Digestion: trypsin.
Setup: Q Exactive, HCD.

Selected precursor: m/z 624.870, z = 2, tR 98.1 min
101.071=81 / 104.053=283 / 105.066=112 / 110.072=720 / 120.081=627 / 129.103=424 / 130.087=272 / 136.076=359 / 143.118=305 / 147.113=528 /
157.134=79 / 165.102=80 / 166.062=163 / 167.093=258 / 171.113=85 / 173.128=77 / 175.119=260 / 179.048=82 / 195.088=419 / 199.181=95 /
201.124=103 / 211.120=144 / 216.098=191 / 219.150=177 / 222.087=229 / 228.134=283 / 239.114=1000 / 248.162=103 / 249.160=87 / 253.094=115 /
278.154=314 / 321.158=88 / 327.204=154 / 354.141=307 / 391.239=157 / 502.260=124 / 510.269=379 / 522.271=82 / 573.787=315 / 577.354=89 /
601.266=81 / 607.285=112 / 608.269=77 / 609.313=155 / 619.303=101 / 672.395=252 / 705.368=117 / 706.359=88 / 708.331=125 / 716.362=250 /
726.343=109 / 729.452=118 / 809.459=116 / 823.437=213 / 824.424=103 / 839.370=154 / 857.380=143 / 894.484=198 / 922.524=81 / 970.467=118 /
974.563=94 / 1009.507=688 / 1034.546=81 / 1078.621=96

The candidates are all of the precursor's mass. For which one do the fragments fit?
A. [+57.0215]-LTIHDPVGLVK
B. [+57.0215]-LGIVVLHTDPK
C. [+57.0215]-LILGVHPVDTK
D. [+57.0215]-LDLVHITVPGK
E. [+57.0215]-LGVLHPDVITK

E - [+57.0215]-LGVLHPDVITK. Matched b and y ions: 3 for A, 5 for B, 4 for C, 3 for D and 10 for E.

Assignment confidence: 85%
Fragment assignments:
m/z 110.072: imm H
m/z 129.103: y1-H2O
m/z 130.087: y1-NH3
m/z 143.118: a1
m/z 147.113: y1
m/z 171.113: b1
m/z 228.134: b2
m/z 248.162: y2
m/z 327.204: b3
m/z 577.354: b5
m/z 672.395: y6
m/z 809.459: y7
m/z 922.524: y8
m/z 1078.621: y10